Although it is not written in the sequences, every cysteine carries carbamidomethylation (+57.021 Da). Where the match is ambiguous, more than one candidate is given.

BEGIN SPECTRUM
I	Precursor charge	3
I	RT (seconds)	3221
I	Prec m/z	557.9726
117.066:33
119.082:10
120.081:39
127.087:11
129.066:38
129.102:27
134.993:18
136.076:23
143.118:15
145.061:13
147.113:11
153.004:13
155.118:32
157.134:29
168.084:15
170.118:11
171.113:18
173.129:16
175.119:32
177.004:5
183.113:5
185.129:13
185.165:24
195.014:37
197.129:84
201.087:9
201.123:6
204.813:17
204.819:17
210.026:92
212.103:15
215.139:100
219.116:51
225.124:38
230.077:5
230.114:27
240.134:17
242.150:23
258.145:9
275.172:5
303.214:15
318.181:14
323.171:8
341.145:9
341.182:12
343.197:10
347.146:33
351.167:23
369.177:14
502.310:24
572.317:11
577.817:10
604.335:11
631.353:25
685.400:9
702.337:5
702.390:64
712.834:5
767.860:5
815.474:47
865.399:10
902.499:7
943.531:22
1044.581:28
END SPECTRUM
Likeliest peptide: EIGSLQTQLAEAQRK
ID confidence: confident
Formula: C70H122N22O25
Monoisotopic mass: 1670.8951 Da
Error: +0.5 ppm
Bond coverage: 8 of 14
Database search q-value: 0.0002
Neutral mass: 1670.896 Da
Fragment assignments: {"147.113": "y1 +K", "303.214": "y2 +R", "502.310": "y4 +AQ", "631.353": "y5 +E", "702.390": "y6 +A", "815.474": "y7 +L", "943.531": "y8 +Q", "1044.581": "y9 +T", "129.102": "y1-H2O", "577.817": "y10-H2O++", "225.124": "b2-H2O", "369.177": "b4-H2O", "215.139": "a2", "240.134": "internal-IGS-H2O", "258.145": "internal-IGS", "343.197": "internal-LQT"}

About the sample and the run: Protein digestion was performed with trypsin. Instrument used: Q Exactive.